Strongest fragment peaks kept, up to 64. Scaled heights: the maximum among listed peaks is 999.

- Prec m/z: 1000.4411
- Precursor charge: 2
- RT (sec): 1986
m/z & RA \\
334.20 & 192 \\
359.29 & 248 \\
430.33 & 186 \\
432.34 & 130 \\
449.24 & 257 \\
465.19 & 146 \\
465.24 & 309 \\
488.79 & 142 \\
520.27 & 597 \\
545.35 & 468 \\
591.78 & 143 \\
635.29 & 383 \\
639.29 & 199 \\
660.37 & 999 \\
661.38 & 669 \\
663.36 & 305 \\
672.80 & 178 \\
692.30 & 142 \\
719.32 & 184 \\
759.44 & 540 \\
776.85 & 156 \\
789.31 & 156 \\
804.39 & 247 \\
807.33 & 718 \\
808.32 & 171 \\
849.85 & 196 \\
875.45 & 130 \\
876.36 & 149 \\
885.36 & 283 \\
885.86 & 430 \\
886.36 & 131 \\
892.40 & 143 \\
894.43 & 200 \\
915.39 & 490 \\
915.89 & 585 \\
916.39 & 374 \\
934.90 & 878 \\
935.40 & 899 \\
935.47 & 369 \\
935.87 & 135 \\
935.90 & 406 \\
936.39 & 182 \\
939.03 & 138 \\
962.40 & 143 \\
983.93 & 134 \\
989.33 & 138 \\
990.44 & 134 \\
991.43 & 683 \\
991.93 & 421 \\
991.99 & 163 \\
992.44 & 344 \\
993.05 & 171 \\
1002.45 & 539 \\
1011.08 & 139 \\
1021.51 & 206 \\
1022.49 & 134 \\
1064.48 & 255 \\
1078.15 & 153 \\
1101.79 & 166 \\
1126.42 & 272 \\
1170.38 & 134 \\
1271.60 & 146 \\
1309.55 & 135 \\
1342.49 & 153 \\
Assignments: 359.29: y3 +KVL, 430.33: y4 +A, 545.35: y5 +D, 660.37: y6 +D, 759.44: y7 +V, 1021.51: y9 +FD, 915.39: y17²⁺, 334.20: b3 +GIY, 449.24: b4 +D, 520.27: b5 +A, 635.29: b6 +D, 692.30: b7 +G, 807.33: b8 +D, 1126.42: b11 +GDF, 885.36: b17²⁺, 934.90: b18²⁺ +V, 789.31: b8-H2O, 991.43: p-H2O²⁺, 808.32: b8 iso1, 1022.49: y9 iso1
What it could be: {"GIYDADGDGDFDVDDAKVL": "99%"}
PTMs: none
Chemical formula: C86H126N20O35
Calculated mass: 1998.8694 Da
Precursor error: -0.9 ppm
Share of listed intensity explained: 43%
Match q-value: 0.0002
From protein: Aspartyl/asparaginyl beta-hydroxylase (ASPH, Q12797)
Taxon: Homo sapiens
Precursor neutral mass: 1998.868 Da
Residues the ladder does not order: G1-I2, G9-D10

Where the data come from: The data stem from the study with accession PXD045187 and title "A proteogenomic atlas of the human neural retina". Taxon: Homo sapiens. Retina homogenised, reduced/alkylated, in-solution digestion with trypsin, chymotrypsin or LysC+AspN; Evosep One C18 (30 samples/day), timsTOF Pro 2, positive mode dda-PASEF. Conditions of this sample: material: neural retina; clinical group: healthy (no visual impairment). Enzyme: chymotrypsin. Instrument used: timsTOF Pro 2. MS2 resolution: low (0.5 m/z tolerance).